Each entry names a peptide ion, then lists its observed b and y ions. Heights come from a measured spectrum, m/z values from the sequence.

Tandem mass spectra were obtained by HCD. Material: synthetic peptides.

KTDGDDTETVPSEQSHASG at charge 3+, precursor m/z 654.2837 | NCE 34
[163.0713, 5%] y(2)+
[230.1499, 2%] b(2)+
[234.1084, 3%] y(3)+
[345.1768, 4%] b(3)+
[358.1539, 3%] y(7)++
[367.1536, 2%] b(7)++
[371.1674, 15%] y(4)+
[431.6749, 3%] b(8)++
[450.1963, 100%] y(9)++
[458.1994, 11%] y(5)+
[482.1987, 9%] b(9)++
[499.7305, 4%] y(10)++
[517.2253, 7%] b(5)+
[586.2579, 7%] y(6)+
[632.2522, 13%] b(6)+
[715.3005, 14%] y(7)+
[733.2999, 15%] b(7)+
[802.3326, 18%] y(8)+
[862.3425, 22%] b(8)+
[864.3714, 2%] b(16)++
[899.3854, 86%] y(9)+
[963.3901, 31%] b(9)+
[998.4537, 2%] y(10)+
[1062.4586, 16%] b(10)+

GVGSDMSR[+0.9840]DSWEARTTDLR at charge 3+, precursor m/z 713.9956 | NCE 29
[157.0972, 31%] b(2)+
[175.1190, 5%] y(1)+
[214.1186, 12%] b(3)+
[288.2030, 100%] y(2)+
[301.1506, 6%] b(4)+
[416.1776, 5%] b(5)+
[416.7354, 6%] y(7)++
[481.2567, 4%] y(8)++
[547.2181, 4%] b(6)+
[574.2964, 4%] y(9)++
[605.3253, 2%] y(5)+
[617.8124, 22%] y(10)++
[675.3259, 34%] y(11)++
[753.8684, 17%] y(12)++
[797.3844, 53%] y(13)++
[862.9047, 33%] y(14)++
[920.4182, 24%] y(15)++
[926.8920, 1%] b(17)++
[963.9341, 14%] y(16)++
[983.4340, 5%] b(18)++
[992.4449, 66%] y(17)++

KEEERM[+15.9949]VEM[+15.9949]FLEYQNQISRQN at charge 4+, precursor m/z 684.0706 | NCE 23
[133.0608, 13%] y(1)+
[309.1719, 3%] y(5)++
[417.2205, 6%] y(3)+
[430.2227, 8%] y(7)++
[485.5600, 3%] b(11)+++
[494.2520, 3%] y(8)++
[504.2525, 68%] y(4)+
[528.5742, 5%] b(12)+++
[582.9286, 3%] b(13)+++
[597.7601, 6%] b(9)++
[617.3365, 53%] y(5)+
[625.6148, 6%] b(14)+++
[663.6292, 13%] b(15)+++
[671.2943, 26%] b(10)++
[672.3311, 6%] b(5)+
[706.3153, 23%] b(16)+++
[727.8364, 27%] b(11)++
[744.0100, 6%] b(17)+++
[792.3577, 100%] b(12)++
[825.0544, 5%] b(19)+++
[859.4380, 21%] y(7)+
[867.7406, 5%] b(20)+++
[873.8893, 35%] b(13)++
[937.9186, 34%] b(14)++
[994.9401, 13%] b(15)++
[1058.9694, 13%] b(16)++

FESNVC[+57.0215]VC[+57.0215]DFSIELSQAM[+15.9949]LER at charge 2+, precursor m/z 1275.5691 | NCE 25
[175.1190, 10%] y(1)+
[304.1616, 9%] y(2)+
[417.2456, 25%] y(3)+
[478.1932, 12%] b(4)+
[564.2810, 15%] y(4)+
[577.2617, 49%] b(5)+
[635.3181, 33%] y(5)+
[737.2923, 15%] b(6)+
[763.3767, 13%] y(6)+
[836.3607, 32%] b(7)+
[850.4088, 86%] y(7)+
[963.4928, 55%] y(8)+
[1092.5354, 100%] y(9)+
[1111.4183, 11%] b(9)+
[1137.5135, 27%] y(19)++
[1205.6195, 45%] y(10)+
[1258.4867, 27%] b(10)+
[1292.6515, 83%] y(11)+
[1439.7198, 31%] y(12)+
[1458.6028, 10%] b(12)+
[1554.7468, 41%] y(13)+
[1587.6454, 9%] b(13)+
[1714.7775, 89%] y(14)+
[1813.8459, 36%] y(15)+
[1973.8766, 51%] y(16)+

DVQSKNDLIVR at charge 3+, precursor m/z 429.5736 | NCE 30
[175.1190, 48%] y(1)+
[215.1026, 33%] b(2)+
[274.1874, 57%] y(2)+
[343.1612, 7%] b(3)+
[387.2714, 100%] y(3)+
[429.2638, 29%] y(7)++
[472.7798, 33%] y(8)++
[500.3555, 45%] y(4)+
[536.8091, 10%] y(9)++
[558.2882, 2%] b(5)+
[615.3824, 36%] y(5)+
[729.4254, 64%] y(6)+
[787.3581, 31%] b(7)+
[857.5203, 17%] y(7)+
[944.5524, 7%] y(8)+